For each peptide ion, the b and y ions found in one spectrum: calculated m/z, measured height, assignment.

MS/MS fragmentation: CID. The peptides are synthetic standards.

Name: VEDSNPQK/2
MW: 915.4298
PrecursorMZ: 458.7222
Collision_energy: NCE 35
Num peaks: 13
147.1128 6 y(1)
229.1183 34 b(2)
275.1714 3 y(2)
344.1452 18 b(3)
372.2242 47 y(3)
431.1772 14 b(4)
486.2671 3 y(4)
545.2202 14 b(5)
573.2991 21 y(5)
642.2729 1 b(6)
688.3260 100 y(6)
770.3315 2 b(7)
817.3687 10 y(7)

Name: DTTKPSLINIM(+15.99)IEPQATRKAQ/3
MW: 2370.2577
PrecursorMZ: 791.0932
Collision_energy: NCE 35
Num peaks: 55
251.6584 1 y(4)++
272.1423 1 b(5)++
302.1823 1 y(5)++
318.1296 1 b(3)
346.2085 2 y(3)
372.2003 1 b(7)++
428.7424 1 b(8)++
446.2245 1 b(4)
450.2565 8 y(8)++
485.7638 1 b(9)++
502.3096 1 y(4)
514.7778 1 y(9)++
542.3058 1 b(10)++
543.2773 1 b(5)
571.3198 2 y(10)++
603.3573 2 y(5)
615.8235 1 b(11)++
630.3093 1 b(6)
644.8375 3 y(11)++
672.3656 1 b(12)++
674.3944 3 y(6)
701.3796 3 y(12)++
736.8869 3 b(13)++
743.3934 9 b(7)
758.4011 7 y(13)++
785.4133 1 b(14)++
802.4530 1 y(7)
814.9431 2 y(14)++
849.4426 1 b(15)++
856.4775 3 b(8)
871.4851 1 y(15)++
899.5057 29 y(8)
915.0011 2 y(16)++
935.4850 1 b(17)++
963.5275 100 y(17)++
970.5204 5 b(9)
1013.5355 1 b(18)++
1027.5750 5 y(18)++
1028.5483 9 y(9)
1077.5830 4 b(19)++
1078.0988 4 y(19)++
1083.6045 2 b(10)
1113.1016 2 b(20)++
1128.6227 1 y(20)++
1141.6324 4 y(10)
1230.6399 2 b(11)
1288.6678 2 y(11)
1343.7239 1 b(12)
1401.7518 1 y(12)
1472.7665 2 b(13)
1515.7948 1 y(13)
1628.8789 1 y(14)
1697.8778 1 b(15)
1741.9629 1 y(15)
1828.9950 1 y(16)

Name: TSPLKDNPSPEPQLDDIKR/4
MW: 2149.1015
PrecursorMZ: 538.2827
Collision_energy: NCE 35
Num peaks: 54
175.1190 1 y(1)
189.0870 9 b(2)
208.6526 1 y(3)++
216.1221 1 y(5)+++
253.8168 1 y(6)+++
264.1630 1 b(5)++
266.1661 1 y(4)++
286.1397 1 b(3)
296.5030 1 y(7)+++
303.2139 1 y(2)
323.6796 1 y(5)++
378.6980 1 b(7)++
380.2216 1 y(6)++
399.2238 1 b(4)
404.2191 8 y(10)+++
416.2980 1 y(3)
427.2243 1 b(8)++
433.2297 1 y(11)+++
444.2509 1 y(7)++
465.5807 5 y(12)+++
470.7404 22 b(9)++
503.5950 1 y(13)+++
519.2667 6 b(10)++
527.3188 2 b(5)
531.3250 1 y(4)
541.9373 1 y(14)+++
557.2986 1 y(9)++
583.7880 1 b(11)++
584.6356 2 y(15)+++
605.8250 100 y(10)++
622.3303 2 y(16)+++
632.3144 1 b(12)++
642.3457 1 b(6)
646.3519 1 y(5)
649.3409 20 y(11)++
659.3372 1 b(18)+++
683.6919 3 y(18)+++
697.8674 3 y(12)++
756.3887 2 b(7)
759.4359 1 y(6)
810.3992 1 b(15)++
812.4023 1 y(14)++
853.4414 1 b(8)
876.4498 1 y(15)++
887.4945 1 y(7)
924.4547 1 b(17)++
932.9918 1 y(16)++
940.4734 1 b(9)
981.5182 1 y(17)++
984.5472 1 y(8)
1025.0342 1 y(18)++
1037.5262 1 b(10)
1113.5898 1 y(9)
1210.6426 1 y(10)

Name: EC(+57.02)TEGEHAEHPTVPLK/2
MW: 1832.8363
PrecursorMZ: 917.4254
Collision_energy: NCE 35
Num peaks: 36
260.1969 1 y(2)
290.0805 1 b(2)
357.2496 80 y(3)
391.1282 1 b(3)
456.3181 9 y(4)
457.6691 2 b(8)++
496.2822 1 y(9)++
520.1708 1 b(4)
557.3657 6 y(5)
564.8116 5 y(10)++
577.1923 1 b(5)
639.2462 1 b(11)++
654.4185 88 y(6)
689.7700 5 b(12)++
706.2349 4 b(6)
722.3650 10 y(13)++
739.3043 14 b(13)++
772.8888 18 y(14)++
791.4774 37 y(7)
843.2938 17 b(7)
844.3727 54 b(15)++
920.5200 1 y(8)
991.5571 29 y(9)
1043.3734 42 b(9)
1128.6160 37 y(10)
1180.4324 79 b(10)
1257.6586 4 y(11)
1277.4851 2 b(11)
1314.6801 20 y(12)
1378.5328 5 b(12)
1443.7227 3 y(13)
1477.6012 100 b(13)
1544.7704 3 y(14)
1574.6541 1 b(14)
1687.7380 1 b(15)
1704.8010 1 y(15)